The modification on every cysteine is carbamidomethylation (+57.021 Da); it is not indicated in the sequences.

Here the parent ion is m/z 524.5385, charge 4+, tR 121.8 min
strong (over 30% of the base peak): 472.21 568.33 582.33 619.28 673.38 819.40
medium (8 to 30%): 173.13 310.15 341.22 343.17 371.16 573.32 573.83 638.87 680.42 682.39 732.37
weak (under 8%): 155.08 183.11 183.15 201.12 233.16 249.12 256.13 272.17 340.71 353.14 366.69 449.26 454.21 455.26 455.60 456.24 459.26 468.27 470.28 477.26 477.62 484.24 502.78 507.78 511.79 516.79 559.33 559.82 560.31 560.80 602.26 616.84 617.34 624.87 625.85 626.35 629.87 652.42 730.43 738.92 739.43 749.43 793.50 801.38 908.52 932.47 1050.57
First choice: RGQKPLPGTDIISLFED(-18.01)AR - 0.80 / RGQKPLPGTDIISLFE(-18.01)DAR - 0.05
Precursor neutral mass: 2094.125 Da
Assignments (best match):
619.28	y5
582.33	b11++
819.40	y7
472.21	y4
673.38	b13-H2O++
732.37	y6
371.16	internal-PGTD
682.39	b13++
638.87	b12++
680.42	b6
173.13	internal-IS-CO
343.17	y3
573.83	b11-H2O++ M+1
573.32	b11-H2O++
310.15	y5++
201.12	internal-IS
470.28	b4
1050.57	b10
516.79	b10-H2O++
454.21	y4-H2O
484.24	internal-PGTDI
340.71	b6++
256.13	internal-PGT
468.27	b9++
366.69	y6++
602.26	y5-NH3
652.42	a6
455.26	b13+++
629.87	b12-H2O++
459.26	b9-H2O++
155.08	internal-PG
183.11	internal-IS-H2O

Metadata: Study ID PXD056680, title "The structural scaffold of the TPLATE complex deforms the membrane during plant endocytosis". The sample was obtained from Arabidopsis thaliana. The protease used was trypsin.